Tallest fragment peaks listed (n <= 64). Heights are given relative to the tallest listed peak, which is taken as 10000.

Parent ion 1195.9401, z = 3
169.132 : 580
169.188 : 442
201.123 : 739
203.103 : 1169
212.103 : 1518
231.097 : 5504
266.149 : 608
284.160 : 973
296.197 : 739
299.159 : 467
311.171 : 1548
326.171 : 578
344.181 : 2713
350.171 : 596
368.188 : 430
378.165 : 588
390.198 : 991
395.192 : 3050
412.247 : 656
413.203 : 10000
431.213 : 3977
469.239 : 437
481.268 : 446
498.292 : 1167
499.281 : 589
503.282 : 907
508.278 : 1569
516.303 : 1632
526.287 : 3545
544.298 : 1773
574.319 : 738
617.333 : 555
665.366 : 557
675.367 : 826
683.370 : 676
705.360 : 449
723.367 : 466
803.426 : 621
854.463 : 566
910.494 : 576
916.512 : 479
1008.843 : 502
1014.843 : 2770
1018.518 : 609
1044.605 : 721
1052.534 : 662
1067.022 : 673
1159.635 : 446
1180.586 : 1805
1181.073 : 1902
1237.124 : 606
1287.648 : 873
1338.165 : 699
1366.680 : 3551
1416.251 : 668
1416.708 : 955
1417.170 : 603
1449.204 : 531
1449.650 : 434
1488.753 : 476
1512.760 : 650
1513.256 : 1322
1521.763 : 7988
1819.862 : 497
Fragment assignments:
internal LS	201.123
a2	203.103
internal PN	212.103
b2	231.097
internal PNV	311.171
b3-H2O	326.171
b3	344.181
y3	390.198
b4-H2O	413.203
b4	431.213
internal PNVGT	469.239
y4	503.282
a5	516.303
b5-H2O	526.287
b5	544.298
y5	574.319
y6	675.367
y7	803.426
b8	854.463
y8	916.512
y9	1044.605
y19++	1067.022
y10	1159.635
y22++	1180.586
y23++	1237.124
y24++	1287.648
y25++	1338.165
y26++	1366.680
y13	1488.753
y29-H2O++	1512.760
y29-NH3++	1513.256
y29++	1521.763
y16	1819.862
Sequence: TELSLPNVGTTIGAVAEISEDEAEDKLQTAIQDK
Probability: 99%
Monoisotopic mass: 3584.7945 Da
Precursor mass error: +1.1 ppm
Intensity explained: 70%
Backbone bonds with an ion: 20 of 33
Measured neutral mass: 3584.798 Da
Residues whose order the peaks leave open: T1-E2, P6-V8, G13-V15, A16-I18, S19-D21, E22-E24, Q32-K34

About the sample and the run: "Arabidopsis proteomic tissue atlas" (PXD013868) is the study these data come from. Taxon: Arabidopsis thaliana. Sample details: strain: Columbia-0; genotype: wild type. Enzyme: trypsin. Instrument = Q Exactive HF; fragmentation = HCD.